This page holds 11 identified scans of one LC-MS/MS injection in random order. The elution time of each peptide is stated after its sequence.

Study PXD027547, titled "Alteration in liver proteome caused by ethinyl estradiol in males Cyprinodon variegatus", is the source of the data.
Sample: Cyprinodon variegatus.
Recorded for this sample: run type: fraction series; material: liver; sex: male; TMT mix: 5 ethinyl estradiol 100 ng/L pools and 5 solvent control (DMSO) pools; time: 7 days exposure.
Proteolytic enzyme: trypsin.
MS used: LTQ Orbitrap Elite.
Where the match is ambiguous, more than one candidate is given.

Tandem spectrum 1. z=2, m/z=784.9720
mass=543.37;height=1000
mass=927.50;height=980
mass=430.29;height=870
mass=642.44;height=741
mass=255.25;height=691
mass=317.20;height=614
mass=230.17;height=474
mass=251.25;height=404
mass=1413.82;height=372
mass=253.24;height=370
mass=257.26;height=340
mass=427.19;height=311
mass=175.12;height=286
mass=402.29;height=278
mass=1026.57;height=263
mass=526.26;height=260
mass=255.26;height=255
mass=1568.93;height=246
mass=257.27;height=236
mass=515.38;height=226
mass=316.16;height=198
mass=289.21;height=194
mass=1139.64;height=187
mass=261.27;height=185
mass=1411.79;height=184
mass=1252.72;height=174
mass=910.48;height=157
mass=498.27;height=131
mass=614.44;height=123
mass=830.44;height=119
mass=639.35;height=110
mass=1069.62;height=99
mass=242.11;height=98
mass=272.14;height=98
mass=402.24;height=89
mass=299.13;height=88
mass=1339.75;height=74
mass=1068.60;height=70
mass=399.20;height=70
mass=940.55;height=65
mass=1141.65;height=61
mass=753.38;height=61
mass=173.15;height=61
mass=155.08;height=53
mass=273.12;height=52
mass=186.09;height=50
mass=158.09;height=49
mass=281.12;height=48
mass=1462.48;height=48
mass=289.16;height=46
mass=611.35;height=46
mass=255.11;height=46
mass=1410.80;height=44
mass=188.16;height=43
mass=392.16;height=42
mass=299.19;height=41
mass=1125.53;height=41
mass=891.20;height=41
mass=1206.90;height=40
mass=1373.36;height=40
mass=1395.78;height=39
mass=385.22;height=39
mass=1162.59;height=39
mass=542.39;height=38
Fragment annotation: 175.12 = y1+ | 289.16 = y2+ | 402.24 = y3+ | 830.44 = y8+ | 927.50 = y9+ | 1026.57 = y10+ | 1139.64 = y11+ | 1252.72 = y12+ | 317.20 = b1+ | 430.29 = b2+ | 543.37 = b3+ | 642.44 = b4+ | 940.55 = b8+ | 158.09 = y1-NH3+ | 272.14 = y2-NH3+ | 385.22 = y3-NH3+ | 910.48 = y9-NH3+ | 289.21 = a1+ | 402.29 = a2+ | 515.38 = a3+ | 614.44 = a4+ | 1568.93 = parent+ | 155.08 = internal-PG | 186.09 = internal-GQ | 242.11 = internal-PGS | 255.11 = internal-SGQ-H2O | 273.12 = internal-SGQ | 299.13 = internal-PGSG | 427.19 = internal-PGSGQ | 526.26 = internal-PGSGQV | 230.17 = whole tag
Putative IDs:
1. (tmt)-SLLVPGSGQVINR (prob. 0.99)
Elution time: 107.9 minutes

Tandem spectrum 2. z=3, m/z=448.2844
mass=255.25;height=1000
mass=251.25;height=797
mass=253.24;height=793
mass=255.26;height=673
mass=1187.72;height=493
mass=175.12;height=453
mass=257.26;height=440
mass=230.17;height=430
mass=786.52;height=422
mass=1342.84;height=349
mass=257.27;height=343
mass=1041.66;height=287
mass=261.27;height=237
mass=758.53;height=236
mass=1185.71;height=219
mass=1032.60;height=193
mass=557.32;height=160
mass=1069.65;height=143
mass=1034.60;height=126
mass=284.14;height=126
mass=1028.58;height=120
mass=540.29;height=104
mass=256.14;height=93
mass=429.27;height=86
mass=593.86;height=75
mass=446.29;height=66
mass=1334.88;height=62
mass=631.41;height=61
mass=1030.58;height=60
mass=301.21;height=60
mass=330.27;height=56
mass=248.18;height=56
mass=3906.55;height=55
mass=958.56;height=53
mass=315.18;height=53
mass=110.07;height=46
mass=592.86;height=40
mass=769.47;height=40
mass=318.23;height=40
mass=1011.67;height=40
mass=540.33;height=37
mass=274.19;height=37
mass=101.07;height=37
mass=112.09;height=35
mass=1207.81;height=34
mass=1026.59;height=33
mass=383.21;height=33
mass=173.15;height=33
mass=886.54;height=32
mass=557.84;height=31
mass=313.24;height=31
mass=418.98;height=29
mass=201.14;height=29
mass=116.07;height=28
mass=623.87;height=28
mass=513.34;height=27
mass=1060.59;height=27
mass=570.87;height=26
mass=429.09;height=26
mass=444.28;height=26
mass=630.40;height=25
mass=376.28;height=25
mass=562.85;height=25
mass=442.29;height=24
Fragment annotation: 175.12 = y1+ | 274.19 = y2+ | 557.32 = y4+ | 301.21 = b1+ | 429.27 = b2+ | 786.52 = b3+ | 442.29 = b4++ | 1069.65 = b5+ | 540.29 = y4-NH3+ | 758.53 = a3+ | 1041.66 = a5+ | 1342.84 = parent+ | 101.07 = immonium Q | 112.09 = immonium R-NH3 | 230.17 = whole tag
Putative IDs:
1. (tmt)-AQK(tmt)PWVR (prob. 0.99)
Elution time: 65.4 minutes

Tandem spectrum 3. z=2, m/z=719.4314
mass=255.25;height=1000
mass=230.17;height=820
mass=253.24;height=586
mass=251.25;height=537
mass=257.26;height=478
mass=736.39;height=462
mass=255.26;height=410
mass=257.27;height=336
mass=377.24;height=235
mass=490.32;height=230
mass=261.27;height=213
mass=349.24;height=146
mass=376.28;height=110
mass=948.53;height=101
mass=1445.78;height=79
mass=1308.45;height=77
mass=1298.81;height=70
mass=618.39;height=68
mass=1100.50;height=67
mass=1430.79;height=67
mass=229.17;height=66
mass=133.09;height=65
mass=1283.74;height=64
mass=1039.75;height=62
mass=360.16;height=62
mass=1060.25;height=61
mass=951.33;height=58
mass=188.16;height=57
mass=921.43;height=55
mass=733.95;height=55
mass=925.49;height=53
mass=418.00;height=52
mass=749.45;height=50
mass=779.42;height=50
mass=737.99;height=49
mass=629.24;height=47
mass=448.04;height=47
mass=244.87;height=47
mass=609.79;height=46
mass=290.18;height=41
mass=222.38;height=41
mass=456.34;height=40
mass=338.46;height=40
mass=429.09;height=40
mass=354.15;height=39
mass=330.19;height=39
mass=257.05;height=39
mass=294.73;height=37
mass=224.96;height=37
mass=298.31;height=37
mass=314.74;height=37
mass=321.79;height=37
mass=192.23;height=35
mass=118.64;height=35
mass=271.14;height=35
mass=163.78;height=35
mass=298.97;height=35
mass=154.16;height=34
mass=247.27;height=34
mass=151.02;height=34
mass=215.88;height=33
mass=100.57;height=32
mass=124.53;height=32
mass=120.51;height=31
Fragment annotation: 376.28 = y1+ | 377.24 = b1+ | 490.32 = b2+ | 736.39 = b4+ | 948.53 = b6+ | 349.24 = a1+ | 230.17 = whole tag
Putative IDs:
1. (tmt)-FLMDLVNK(tmt) (prob. 0.95)
Elution time: 158.2 minutes

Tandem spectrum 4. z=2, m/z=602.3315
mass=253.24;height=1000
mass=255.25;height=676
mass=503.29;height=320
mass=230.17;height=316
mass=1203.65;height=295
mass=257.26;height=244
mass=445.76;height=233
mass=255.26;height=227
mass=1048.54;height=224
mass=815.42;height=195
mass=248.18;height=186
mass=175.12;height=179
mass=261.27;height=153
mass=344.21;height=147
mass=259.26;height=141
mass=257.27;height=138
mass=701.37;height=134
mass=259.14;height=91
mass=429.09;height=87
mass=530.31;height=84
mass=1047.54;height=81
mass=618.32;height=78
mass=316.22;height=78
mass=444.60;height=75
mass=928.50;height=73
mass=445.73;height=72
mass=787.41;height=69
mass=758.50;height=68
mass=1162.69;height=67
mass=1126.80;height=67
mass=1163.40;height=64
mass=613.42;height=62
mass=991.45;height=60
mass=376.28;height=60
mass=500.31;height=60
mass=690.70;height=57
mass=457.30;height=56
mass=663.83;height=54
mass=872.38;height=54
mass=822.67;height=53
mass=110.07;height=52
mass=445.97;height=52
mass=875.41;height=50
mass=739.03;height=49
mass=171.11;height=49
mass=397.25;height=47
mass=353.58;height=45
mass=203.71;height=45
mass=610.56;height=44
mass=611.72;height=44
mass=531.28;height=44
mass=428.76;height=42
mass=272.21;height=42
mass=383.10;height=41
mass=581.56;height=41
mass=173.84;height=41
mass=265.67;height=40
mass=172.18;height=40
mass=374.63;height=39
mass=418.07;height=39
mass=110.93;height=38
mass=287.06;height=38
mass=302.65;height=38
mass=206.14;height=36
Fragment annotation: 175.12 = y1+ | 503.29 = y5+ | 618.32 = y6+ | 344.21 = b1+ | 457.30 = b2+ | 701.37 = b4+ | 815.42 = b6+ | 928.50 = b7+ | 259.14 = y2-NH3+ | 316.22 = a1+ | 787.41 = a6+ | 1203.65 = parent+ | 230.17 = whole tag
Putative IDs:
1. (tmt)-NLEDGGLTR (prob. 0.99)
Elution time: 72.7 minutes

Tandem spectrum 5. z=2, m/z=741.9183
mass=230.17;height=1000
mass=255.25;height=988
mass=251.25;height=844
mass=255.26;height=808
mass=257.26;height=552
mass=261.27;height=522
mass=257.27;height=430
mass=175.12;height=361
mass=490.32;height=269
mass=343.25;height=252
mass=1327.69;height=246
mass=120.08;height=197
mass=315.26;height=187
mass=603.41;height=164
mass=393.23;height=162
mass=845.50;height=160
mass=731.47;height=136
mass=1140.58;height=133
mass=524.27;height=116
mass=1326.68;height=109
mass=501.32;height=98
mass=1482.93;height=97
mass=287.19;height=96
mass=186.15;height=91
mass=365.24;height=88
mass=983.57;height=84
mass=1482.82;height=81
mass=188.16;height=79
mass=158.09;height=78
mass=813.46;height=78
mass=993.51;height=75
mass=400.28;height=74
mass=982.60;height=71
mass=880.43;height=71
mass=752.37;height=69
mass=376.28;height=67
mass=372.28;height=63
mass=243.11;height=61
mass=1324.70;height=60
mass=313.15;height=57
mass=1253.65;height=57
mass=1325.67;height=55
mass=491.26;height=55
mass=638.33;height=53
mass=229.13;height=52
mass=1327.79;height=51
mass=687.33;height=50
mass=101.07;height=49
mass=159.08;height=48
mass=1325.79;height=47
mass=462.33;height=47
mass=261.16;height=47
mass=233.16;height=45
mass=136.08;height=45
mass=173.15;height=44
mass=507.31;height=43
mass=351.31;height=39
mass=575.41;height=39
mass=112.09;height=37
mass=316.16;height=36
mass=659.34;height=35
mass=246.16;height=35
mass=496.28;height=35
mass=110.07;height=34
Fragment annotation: 175.12 = y1+ | 246.16 = y2+ | 491.26 = y5+ | 638.33 = y6+ | 752.37 = y7+ | 880.43 = y8+ | 993.51 = y9+ | 1140.58 = y10+ | 343.25 = b1+ | 490.32 = b2+ | 603.41 = b3+ | 731.47 = b4+ | 845.50 = b5+ | 158.09 = y1-NH3+ | 229.13 = y2-NH3+ | 316.16 = y3-NH3+ | 315.26 = a1+ | 462.33 = a2+ | 575.41 = a3+ | 1482.82 = parent+ | 101.07 = immonium Q | 112.09 = immonium R-NH3 | 120.08 = immonium F | 230.17 = whole tag
Putative IDs:
1. (tmt)-LFLQNFSASAR (prob. 0.99)
Elution time: 132.2 minutes

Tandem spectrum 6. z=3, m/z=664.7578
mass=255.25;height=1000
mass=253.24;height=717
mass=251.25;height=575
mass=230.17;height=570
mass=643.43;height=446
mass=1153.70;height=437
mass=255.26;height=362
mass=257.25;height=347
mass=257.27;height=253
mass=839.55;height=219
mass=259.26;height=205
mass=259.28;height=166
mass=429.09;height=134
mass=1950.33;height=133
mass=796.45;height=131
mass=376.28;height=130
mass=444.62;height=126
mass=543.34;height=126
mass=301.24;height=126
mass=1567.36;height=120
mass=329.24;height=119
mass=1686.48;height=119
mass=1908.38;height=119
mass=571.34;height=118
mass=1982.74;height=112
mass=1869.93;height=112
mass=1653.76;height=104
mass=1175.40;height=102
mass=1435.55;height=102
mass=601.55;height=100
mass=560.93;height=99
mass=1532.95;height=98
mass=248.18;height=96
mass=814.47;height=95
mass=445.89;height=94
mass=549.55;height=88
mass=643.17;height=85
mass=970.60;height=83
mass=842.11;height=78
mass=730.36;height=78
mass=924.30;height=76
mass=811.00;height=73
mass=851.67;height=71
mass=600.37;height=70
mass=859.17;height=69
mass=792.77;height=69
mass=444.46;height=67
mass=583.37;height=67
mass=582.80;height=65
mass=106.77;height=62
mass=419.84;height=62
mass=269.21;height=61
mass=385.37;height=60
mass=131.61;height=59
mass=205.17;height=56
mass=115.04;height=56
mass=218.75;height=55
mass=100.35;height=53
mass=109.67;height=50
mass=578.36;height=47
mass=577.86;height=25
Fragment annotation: 376.28 = y1+ | 643.43 = y4+ | 839.55 = y6+ | 329.24 = b1+ | 571.34 = b3+ | 796.45 = b5+ | 1153.70 = b6+ | 1532.95 = y10-NH3+ | 301.24 = a1+ | 543.34 = a3+ | 230.17 = whole tag
Putative IDs:
1. (tmt)-VNQPQK(tmt)PVPAVK(tmt) (prob. 0.99)
Elution time: 77.9 minutes

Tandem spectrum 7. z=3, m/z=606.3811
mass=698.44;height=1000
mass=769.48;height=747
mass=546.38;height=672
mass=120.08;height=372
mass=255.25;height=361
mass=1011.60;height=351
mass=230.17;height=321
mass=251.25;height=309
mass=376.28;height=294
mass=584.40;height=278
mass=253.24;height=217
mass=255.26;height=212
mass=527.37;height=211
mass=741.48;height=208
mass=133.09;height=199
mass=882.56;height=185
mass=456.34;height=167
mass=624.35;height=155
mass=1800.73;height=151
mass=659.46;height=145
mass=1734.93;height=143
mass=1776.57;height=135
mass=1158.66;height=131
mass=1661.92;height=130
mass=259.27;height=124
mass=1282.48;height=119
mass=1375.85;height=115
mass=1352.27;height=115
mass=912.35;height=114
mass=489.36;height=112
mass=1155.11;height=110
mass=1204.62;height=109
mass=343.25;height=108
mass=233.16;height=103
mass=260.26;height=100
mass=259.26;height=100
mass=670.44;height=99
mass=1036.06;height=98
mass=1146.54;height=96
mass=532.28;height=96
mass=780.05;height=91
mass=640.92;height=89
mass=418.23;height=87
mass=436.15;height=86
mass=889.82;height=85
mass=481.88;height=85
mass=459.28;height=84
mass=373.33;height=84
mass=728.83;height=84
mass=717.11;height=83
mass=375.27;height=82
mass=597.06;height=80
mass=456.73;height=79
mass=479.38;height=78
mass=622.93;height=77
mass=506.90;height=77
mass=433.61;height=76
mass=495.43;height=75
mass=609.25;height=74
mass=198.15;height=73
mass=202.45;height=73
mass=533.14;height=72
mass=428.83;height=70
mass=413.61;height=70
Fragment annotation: 376.28 = y1+ | 489.36 = y2+ | 546.38 = y3+ | 659.46 = y4+ | 343.25 = b1+ | 456.34 = b2+ | 527.37 = b3+ | 584.40 = b4+ | 698.44 = b5+ | 769.48 = b6+ | 882.56 = b7+ | 1011.60 = b8+ | 1158.66 = b9+ | 670.44 = a5+ | 741.48 = a6+ | 120.08 = immonium F | 230.17 = whole tag
Putative IDs:
1. (tmt)-LLAGNALEFLGLK(tmt) (prob. 0.99)
Elution time: 191.5 minutes

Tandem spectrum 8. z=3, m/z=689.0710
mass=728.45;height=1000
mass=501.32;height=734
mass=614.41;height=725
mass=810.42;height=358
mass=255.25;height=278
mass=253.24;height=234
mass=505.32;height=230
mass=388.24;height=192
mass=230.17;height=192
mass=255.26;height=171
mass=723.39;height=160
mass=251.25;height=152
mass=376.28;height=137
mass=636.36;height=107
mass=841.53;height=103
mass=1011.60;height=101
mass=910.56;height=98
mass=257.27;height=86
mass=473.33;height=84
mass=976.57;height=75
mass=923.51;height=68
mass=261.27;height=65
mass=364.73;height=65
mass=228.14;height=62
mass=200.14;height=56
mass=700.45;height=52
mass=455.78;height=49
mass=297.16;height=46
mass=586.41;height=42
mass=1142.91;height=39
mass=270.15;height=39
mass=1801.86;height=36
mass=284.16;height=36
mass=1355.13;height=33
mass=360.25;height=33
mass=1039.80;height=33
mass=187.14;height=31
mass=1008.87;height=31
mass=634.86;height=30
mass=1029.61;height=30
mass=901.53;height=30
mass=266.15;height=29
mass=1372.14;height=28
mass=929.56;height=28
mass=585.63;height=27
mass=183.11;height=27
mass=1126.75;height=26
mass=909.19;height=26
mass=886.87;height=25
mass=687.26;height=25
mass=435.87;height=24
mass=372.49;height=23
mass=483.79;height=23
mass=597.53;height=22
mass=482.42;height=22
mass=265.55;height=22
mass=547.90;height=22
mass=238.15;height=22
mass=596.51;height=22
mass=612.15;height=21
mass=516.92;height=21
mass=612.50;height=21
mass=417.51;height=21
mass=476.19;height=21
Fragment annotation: 376.28 = y1+ | 505.32 = y2+ | 636.36 = y3+ | 723.39 = y4+ | 810.42 = y5+ | 923.51 = y6+ | 388.24 = b2+ | 501.32 = b3+ | 614.41 = b4+ | 728.45 = b5+ | 841.53 = b6+ | 1029.61 = b8+ | 910.56 = b7-H2O+ | 1011.60 = b8-H2O+ | 360.25 = a2+ | 473.33 = a3+ | 586.41 = a4+ | 700.45 = a5+ | 200.14 = internal-IN-CO | 228.14 = internal-IN | 230.17 = whole tag
Putative IDs:
1. (tmt)-SAIINISTLLSSMEK(tmt) (prob. 0.99)
Elution time: 192.3 minutes

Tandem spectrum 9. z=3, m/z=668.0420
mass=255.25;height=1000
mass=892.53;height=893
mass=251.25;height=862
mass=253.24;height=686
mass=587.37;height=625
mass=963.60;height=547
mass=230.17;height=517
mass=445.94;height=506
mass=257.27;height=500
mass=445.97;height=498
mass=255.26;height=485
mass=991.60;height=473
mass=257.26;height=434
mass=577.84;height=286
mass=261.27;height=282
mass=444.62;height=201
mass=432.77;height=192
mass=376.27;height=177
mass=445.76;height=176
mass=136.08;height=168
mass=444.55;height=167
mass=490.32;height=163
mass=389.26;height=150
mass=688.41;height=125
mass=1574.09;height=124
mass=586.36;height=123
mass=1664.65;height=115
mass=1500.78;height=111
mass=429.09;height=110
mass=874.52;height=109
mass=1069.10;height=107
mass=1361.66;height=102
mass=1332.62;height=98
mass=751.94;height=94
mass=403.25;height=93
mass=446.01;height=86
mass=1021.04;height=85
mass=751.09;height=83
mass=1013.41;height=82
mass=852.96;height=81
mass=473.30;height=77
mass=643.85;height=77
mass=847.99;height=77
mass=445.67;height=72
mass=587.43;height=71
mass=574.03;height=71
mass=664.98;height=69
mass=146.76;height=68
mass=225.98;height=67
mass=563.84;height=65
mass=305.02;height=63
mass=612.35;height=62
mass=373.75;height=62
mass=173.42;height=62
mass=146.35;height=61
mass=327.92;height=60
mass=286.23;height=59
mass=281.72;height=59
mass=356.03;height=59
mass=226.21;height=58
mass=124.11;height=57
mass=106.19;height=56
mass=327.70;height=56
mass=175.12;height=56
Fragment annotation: 376.27 = y1+ | 490.32 = y2+ | 587.37 = y3+ | 688.41 = y4+ | 587.43 = b1+ | 403.25 = b3++ | 892.53 = b4+ | 991.60 = b5+ | 577.84 = b6++ | 473.30 = y2-NH3+ | 874.52 = b4-H2O+ | 963.60 = a5+ | 136.08 = immonium Y | 230.17 = whole tag
Putative IDs:
1. (tmt)-K(tmt)SMSVYC(cam)TPNK(tmt) (prob. 0.99)
Elution time: 76.8 minutes

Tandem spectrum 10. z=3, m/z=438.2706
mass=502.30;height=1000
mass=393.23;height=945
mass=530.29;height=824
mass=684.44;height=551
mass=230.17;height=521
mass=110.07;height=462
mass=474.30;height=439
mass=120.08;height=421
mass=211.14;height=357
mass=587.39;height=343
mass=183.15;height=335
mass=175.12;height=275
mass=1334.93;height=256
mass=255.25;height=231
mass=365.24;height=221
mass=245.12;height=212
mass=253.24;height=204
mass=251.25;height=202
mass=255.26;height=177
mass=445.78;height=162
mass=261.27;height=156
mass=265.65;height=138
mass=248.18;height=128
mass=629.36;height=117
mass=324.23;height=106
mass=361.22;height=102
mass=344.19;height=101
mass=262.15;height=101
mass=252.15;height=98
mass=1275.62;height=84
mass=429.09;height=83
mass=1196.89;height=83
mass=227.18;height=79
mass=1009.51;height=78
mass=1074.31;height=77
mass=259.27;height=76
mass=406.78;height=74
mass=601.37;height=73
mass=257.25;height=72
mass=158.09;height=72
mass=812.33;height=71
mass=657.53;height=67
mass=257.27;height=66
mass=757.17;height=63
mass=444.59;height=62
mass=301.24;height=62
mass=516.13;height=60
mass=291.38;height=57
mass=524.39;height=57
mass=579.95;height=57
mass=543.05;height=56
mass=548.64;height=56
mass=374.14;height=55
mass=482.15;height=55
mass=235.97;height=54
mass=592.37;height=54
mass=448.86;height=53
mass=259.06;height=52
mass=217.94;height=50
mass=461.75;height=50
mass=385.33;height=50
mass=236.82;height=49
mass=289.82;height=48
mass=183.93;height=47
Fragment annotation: 175.12 = y1+ | 262.15 = y2+ | 361.22 = y3+ | 474.30 = y4+ | 587.39 = y5+ | 684.44 = y6+ | 393.23 = b1+ | 530.29 = b2+ | 265.65 = b2++ | 629.36 = b3+ | 158.09 = y1-NH3+ | 245.12 = y2-NH3+ | 344.19 = y3-NH3+ | 365.24 = a1+ | 502.30 = a2+ | 601.37 = a3+ | 183.15 = internal-PL-CO | 211.14 = internal-PL | 227.18 = internal-LL | 324.23 = internal-PLL | 110.07 = immonium H | 230.17 = whole tag
Putative IDs:
1. (tmt)-YHVPLLVSR (prob. 0.99)
Elution time: 93.1 minutes

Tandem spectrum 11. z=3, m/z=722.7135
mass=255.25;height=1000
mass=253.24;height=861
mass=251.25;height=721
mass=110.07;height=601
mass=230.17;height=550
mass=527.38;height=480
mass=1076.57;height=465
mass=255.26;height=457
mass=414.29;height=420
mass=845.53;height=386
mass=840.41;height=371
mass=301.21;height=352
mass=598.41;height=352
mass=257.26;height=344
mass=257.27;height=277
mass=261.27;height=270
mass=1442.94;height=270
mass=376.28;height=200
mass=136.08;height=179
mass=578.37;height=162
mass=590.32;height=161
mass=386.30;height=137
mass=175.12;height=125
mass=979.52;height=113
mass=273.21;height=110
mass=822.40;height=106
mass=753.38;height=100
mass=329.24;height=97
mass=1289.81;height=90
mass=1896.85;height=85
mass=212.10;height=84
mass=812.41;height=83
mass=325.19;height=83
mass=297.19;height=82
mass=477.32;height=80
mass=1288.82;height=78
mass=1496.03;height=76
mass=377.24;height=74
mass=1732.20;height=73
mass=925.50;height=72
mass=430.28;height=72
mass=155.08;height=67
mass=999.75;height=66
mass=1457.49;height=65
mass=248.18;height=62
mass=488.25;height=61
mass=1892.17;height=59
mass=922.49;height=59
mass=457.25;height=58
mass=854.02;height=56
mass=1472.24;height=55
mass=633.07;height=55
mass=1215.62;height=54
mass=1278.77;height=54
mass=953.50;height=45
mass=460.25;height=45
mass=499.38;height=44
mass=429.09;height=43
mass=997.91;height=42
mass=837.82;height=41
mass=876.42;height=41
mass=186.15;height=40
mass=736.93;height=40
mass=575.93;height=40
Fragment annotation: 175.12 = y1+ | 922.49 = y8+ | 979.52 = y9+ | 1076.57 = y10+ | 329.24 = b1+ | 430.28 = b2+ | 590.32 = b3+ | 753.38 = b4+ | 840.41 = b5+ | 953.50 = b6+ | 822.40 = b5-H2O+ | 812.41 = a5+ | 925.50 = a6+ | 212.10 = internal-PGG | 325.19 = internal-PGGI | 488.25 = internal-PGGIY | 110.07 = immonium H | 136.08 = immonium Y | 230.17 = whole tag
Putative IDs:
1. (tmt)-VTC(cam)YSLHPGGIYTELAR (prob. 0.99)
Elution time: 113.9 minutes